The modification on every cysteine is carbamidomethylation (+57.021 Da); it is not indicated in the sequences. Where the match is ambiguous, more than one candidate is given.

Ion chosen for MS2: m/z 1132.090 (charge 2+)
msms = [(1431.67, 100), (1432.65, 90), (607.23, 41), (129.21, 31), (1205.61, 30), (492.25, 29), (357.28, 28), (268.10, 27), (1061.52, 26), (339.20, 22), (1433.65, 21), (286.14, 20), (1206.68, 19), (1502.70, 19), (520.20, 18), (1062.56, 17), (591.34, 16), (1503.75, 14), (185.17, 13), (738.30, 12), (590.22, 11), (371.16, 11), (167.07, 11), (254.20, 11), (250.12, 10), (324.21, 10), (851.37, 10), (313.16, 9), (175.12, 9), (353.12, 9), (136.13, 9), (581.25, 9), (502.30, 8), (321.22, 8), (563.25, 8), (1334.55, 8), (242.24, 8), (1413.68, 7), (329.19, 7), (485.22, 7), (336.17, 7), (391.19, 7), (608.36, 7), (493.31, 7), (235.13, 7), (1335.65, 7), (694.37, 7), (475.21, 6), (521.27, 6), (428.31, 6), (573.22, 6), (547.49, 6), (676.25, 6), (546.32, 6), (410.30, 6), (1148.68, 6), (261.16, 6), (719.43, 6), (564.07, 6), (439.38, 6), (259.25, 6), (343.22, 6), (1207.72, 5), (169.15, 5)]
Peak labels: 175.12 y1 +R, 439.38 y3 +YT, 607.23 y5 +PA, 738.30 y6 +M, 851.37 y7 +L, 1061.52 y9 +PI, 1148.68 y10 +S, 1205.61 y11 +G, 1334.55 y12 +E, 1431.67 y13 +P, 1502.70 y14 +A, 242.24 b2 +LK, 339.20 b3 +P, 492.25 y4-H2O, 590.22 y5-NH3, 1413.68 y13-H2O, 321.22 b3-H2O, 581.25 b6-NH3, 136.13 imm Y, 493.31 y4-H2O isotope, 608.36 y5 isotope, 1062.56 y9 isotope, 1206.68 y11 isotope, 1335.65 y12 isotope, 1432.65 y13 isotope, 1503.75 y14 isotope
Proposed peptide: LKPSTAYAPEGSPILMPAYTR (confidence 99%)
Modified residues: none
Matched intensity: 58%
Taxon: Homo sapiens
Precursor neutral mass: 2262.165 Da

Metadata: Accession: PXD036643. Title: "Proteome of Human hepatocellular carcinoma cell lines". The sample is from Homo sapiens. Conditions of this sample: run type: fraction series; strain: HCCLM3; material: cultured cells; health: hepatocellular carcinoma; medium: DMEM with 10% fetal bovine serum; extract: whole-cell lysate tryptic peptides, high-pH reversed-phase fractionated; fraction: 6. Proteins were subjected to digestion with trypsin. Instrument: Q Exactive HF, HCD. Fragment tolerance: 0.5 m/z.